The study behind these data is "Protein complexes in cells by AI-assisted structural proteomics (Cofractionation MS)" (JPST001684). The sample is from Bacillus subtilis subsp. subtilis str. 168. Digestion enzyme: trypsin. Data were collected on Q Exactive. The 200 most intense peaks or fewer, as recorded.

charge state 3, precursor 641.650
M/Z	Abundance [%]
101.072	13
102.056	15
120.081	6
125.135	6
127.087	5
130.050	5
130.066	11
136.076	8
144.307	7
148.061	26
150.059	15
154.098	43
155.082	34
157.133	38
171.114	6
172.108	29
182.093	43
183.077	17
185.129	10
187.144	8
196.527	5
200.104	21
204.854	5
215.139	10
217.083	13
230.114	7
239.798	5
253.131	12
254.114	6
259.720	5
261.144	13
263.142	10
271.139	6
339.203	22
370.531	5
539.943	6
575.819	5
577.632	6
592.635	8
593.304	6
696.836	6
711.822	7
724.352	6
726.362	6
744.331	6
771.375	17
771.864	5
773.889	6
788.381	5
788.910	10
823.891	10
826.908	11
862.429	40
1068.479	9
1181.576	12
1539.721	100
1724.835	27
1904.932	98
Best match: QAAITQEITEIVGGAAALE with a calcium ion in place of two protons (+37.947 Da); the site is not settled (40%)
Observed mass: 1921.928 Da
Annotation:
148.061 → y1+
261.144 → y2+
1068.479 → y11+
1181.576 → y12+
1539.721 → y15+
200.104 → b2+
271.139 → b3+
130.050 → y1-H2O+
182.093 → b2-H2O+
183.077 → b2-NH3+
253.131 → b3-H2O+
254.114 → b3-NH3+
724.352 → b7-H2O+
101.072 → a1+
172.108 → a2+
102.056 → imm. E